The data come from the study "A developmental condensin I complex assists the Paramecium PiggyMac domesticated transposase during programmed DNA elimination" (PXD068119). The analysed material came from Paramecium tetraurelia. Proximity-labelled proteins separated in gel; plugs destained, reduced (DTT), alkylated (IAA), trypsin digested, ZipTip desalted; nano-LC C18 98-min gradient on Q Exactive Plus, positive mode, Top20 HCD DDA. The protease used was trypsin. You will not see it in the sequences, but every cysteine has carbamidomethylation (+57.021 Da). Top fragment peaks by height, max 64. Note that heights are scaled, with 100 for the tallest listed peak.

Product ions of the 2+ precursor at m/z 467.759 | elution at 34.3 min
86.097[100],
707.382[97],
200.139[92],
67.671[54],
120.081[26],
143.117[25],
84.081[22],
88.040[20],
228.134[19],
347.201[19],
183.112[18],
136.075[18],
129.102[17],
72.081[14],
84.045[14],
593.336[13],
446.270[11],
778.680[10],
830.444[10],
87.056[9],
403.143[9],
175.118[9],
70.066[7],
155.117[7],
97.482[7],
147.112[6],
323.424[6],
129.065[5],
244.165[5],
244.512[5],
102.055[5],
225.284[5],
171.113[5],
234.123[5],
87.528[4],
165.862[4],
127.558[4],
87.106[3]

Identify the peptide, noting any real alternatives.
1. NINFVATR - almost certain, 98%

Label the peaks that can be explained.
175.118 y1+ +R
347.201 y3+ +AT
446.270 y4+ +V
593.336 y5+ +F
707.382 y6+ +N
228.134 b2+ +NI
87.056 a1+
200.139 a2+
143.117 internal VA-CO
171.113 internal VA
72.081 V immonium
86.097 L/I immonium
120.081 F immonium

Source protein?
PHD-type domain-containing protein (GSPATT00011606001, A0CYY8), residues 244 to 251.

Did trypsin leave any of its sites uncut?
No missed cleavages.

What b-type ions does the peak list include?
b2.